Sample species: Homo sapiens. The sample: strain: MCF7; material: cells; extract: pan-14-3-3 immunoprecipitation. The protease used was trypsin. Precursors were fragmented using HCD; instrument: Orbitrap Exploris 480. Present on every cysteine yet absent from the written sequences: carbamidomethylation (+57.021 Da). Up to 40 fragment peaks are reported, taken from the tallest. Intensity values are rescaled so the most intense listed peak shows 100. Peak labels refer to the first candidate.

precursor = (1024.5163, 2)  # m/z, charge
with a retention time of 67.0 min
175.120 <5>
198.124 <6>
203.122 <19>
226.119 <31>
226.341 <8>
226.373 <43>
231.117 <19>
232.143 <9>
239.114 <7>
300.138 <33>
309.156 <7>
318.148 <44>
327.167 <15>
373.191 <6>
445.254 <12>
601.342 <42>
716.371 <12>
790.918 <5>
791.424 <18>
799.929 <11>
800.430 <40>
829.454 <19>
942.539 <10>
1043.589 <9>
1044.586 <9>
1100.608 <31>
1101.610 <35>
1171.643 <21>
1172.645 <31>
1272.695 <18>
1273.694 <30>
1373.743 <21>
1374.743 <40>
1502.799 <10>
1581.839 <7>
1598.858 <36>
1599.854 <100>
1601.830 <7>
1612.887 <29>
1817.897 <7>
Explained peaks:
mz,ion
175.120,y1
232.143,y2
445.254,y4
601.342,y6
716.371,y7
829.454,y8
942.539,y9
1043.589,y10
1100.608,y11
1171.643,y12
1272.695,y13
1373.743,y14
1598.858,y16
799.929,y16++
231.117,b2
318.148,b3
1581.839,y16-NH3
790.918,y16-H2O++
791.424,y16-NH3++
300.138,b3-H2O
203.122,a2
198.124,int. PQ-CO
226.119,int. PQ
309.156,int. PQT-H2O
327.167,int. PQT
800.430,y16++ 13C
1044.586,y10 13C
1101.610,y11 13C
1172.645,y12 13C
1273.694,y13 13C
1374.743,y14 13C
1599.854,y16 13C
Sequence: MVSMPQTTAGTILDGVNVGR via the M+1 peak
Assignment confidence: low
Other contenders: MVSMPQ(+0.98)TTAGTILDGVNVGR (very low)
Deamidation and a 13C precursor both add about 1 Da.
From protein: Supervillin (SVIL, O95425)
Location: 1715-1734
Species: Homo sapiens
Observed mass: 2047.018 Da (M+1 peak)